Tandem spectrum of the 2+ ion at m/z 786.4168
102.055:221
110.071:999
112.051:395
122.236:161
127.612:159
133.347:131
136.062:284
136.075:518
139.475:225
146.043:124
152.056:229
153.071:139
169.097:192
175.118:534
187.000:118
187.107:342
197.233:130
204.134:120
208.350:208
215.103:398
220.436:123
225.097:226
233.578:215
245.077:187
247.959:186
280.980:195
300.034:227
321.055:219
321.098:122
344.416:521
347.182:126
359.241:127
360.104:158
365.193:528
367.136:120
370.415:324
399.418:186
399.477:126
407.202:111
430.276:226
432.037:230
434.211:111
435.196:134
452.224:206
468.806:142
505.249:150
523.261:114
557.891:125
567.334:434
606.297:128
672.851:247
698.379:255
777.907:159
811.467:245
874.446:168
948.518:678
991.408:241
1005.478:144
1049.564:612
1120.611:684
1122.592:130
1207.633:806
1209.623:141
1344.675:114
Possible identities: {"LNHSATHLMHAALR": 0.99}
Calculated monoisotopic mass: 1570.8151 Da; Precursor error: +2.5 ppm; Intensity explained: 50%; Bonds covered: 11 of 13; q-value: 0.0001; Precursor neutral mass: 1570.819 Da; Stretches of unproven order: L1-N2, A12-L13
Peaks accounted for: 110.07 is H immonium; 175.12 is y1; 225.10 is internal HS; 347.18 is b3-H2O; 359.24 is y3; 365.19 is b3; 430.28 is y4; 434.21 is b4-H2O; 435.20 is b4-NH3; 452.22 is b4; 505.25 is b5-H2O; 523.26 is b5; 567.33 is y5; 606.30 is b6-H2O; 672.85 is y12++; 698.38 is y6; 777.91 is p-NH3++; 811.47 is y7; 874.45 is b8; 948.52 is y8; 1005.48 is b9; 1049.56 is y9; 1120.61 is y10; 1207.63 is y11; 1344.68 is y12

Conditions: The sample: material: cell-free expression reaction (PURE system); time: 16 h at 37 °C; extract: tryptic digest. The peptides result from digestion with trypsin. Run on Q Exactive.